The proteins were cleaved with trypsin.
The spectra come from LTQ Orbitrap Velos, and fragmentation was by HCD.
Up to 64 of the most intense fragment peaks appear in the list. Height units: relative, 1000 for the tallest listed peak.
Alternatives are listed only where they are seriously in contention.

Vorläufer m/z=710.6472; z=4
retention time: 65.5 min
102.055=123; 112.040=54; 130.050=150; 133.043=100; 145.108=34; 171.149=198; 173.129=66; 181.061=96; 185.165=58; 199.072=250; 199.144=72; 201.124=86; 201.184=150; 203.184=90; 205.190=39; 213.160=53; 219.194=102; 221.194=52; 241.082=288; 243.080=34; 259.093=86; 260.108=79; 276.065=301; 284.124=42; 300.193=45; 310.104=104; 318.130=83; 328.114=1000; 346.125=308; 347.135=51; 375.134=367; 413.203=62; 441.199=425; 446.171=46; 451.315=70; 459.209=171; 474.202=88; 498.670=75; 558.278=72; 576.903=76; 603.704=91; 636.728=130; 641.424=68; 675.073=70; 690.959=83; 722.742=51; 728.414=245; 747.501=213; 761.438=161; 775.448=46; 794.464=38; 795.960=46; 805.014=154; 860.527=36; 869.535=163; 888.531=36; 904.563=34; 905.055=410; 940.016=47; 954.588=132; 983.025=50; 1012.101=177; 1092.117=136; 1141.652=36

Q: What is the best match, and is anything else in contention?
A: [+42.0106]-SESLVVC[+57.0215]DVAEDLVEK[+304.2054]LRK[+304.2054]
Est. probability: 99%

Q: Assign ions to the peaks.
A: 102.055 a_1 | 130.050 b_1 | 133.043 imm. C(cam) | 171.149 int. VV-28 | 173.129 int. SL-28 | 185.165 int. LV-28 | 199.144 int. VV | 201.124 int. SL | 213.160 int. LV | 241.082 b_2-18 | 259.093 b_2 | 260.108 int. VC[+57.0215] | 276.065 int. C[+57.0215]D | 300.193 int. SLV | 318.130 a_3 | 328.114 b_3-18 | 346.125 b_3 | 375.134 int. VC[+57.0215]D | 441.199 b_4-18 | 446.171 int. C[+57.0215]DVA | 451.315 y_1 | 459.209 b_4 | 474.202 int. VVC[+57.0215]D | 498.670 y_7(3+) | 558.278 b_5 | 576.903 y_4(2+) | 603.704 y_10(3+) | 636.728 y_11(3+) | 641.424 y_5(2+) | 675.073 y_12(3+) | 690.959 y_6(2+) | 728.414 y_13(3+) | 747.501 y_7(2+) | 761.438 y_14(3+) | 794.464 y_15(3+) | 805.014 y_8(2+) | 860.527 y_9-18(2+) | 869.535 y_9(2+) | 905.055 y_10(2+) | 954.588 y_11(2+) | 1012.101 y_12(2+) | 1092.117 y_13(2+) | 1141.652 y_14(2+)

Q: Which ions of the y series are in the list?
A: y1, y4, y5, y6, y7, y8, y9, y10, y11, y12, y13, y14 and y15.

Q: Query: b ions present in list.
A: b1, b2, b3, b4 and b5.